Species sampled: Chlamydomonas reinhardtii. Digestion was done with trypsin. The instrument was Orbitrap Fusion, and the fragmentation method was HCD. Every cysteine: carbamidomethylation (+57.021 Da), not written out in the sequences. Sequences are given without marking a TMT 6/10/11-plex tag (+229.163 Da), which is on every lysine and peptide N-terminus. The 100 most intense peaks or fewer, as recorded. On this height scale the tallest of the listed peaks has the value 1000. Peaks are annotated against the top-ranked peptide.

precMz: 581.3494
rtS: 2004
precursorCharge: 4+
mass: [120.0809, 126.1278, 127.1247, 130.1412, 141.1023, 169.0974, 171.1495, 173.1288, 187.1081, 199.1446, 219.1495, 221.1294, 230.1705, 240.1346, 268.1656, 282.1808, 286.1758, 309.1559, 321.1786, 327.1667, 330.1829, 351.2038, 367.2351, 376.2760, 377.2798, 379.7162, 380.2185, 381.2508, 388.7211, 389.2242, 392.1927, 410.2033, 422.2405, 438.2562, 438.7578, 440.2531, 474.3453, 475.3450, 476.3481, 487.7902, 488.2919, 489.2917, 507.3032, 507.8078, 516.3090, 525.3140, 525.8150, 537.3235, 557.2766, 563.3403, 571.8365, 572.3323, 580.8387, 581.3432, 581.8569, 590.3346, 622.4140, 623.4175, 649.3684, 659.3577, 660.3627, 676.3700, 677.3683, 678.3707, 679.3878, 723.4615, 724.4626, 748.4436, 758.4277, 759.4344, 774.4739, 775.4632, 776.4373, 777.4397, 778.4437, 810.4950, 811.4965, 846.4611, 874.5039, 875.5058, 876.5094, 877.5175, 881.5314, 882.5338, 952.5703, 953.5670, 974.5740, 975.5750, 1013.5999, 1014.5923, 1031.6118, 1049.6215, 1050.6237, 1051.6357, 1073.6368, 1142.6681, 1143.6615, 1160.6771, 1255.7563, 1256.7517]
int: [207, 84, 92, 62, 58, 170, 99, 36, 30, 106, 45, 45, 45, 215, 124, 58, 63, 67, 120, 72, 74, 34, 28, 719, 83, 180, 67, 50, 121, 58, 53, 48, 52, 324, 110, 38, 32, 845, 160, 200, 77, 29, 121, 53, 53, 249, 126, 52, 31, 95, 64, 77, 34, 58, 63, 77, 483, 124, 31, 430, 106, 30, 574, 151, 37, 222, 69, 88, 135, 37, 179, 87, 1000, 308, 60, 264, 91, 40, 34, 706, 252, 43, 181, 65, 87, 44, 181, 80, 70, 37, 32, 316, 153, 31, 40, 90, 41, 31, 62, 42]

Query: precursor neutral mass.
The m/z less the proton mass (1.00728), all multiplied by 4, is 2321.368 Da.

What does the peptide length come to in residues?
19 amino acid residues.

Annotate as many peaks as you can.
120.0809 immonium F
126.1278 reporter ion
127.1247 reporter ion
130.1412 reporter ion
141.1023 int(PA-CO)
169.0974 int(PA)
171.1495 int(VV-CO)
187.1081 int(SV)
199.1446 int(VV)
230.1705 whole tag
240.1346 int(PAA)
268.1656 int(SVV-H2O)
282.1808 int(LPA)
286.1758 int(SVV)
327.1667 int(PAAS)
376.2760 y1
377.2798 y1 iso1
475.3450 y2
476.3481 y2 iso1
516.3090 y8-H2O++
525.3140 y8++
525.8150 y8++ iso1
590.3346 b4
622.4140 y3
623.4175 y3 iso1
659.3577 b5-H2O
660.3627 b5-H2O iso1
677.3683 b5
678.3707 b5 iso1
723.4615 y4
724.4626 y4 iso1
748.4436 a6
758.4277 b6-H2O
759.4344 b6-H2O iso1
776.4373 b6
777.4397 b6 iso1
778.4437 b6 iso2
810.4950 y5
811.4965 y5 iso1
875.5058 b7
876.5094 b7 iso1
877.5175 b7 iso2
881.5314 y6
882.5338 y6 iso1
952.5703 y7
953.5670 y7 iso1
974.5740 b8
975.5750 b8 iso1
1031.6118 y8-H2O
1049.6215 y8
1050.6237 y8 iso1
1051.6357 y8 iso2
1073.6368 b9
1142.6681 b10-H2O
1143.6615 b10-H2O iso1
1160.6771 b10
1255.7563 b11-H2O
1256.7517 b11-H2O iso1

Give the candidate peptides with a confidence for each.
ATSTSVVVVSLPAASTFVK
Posterior probability: 99%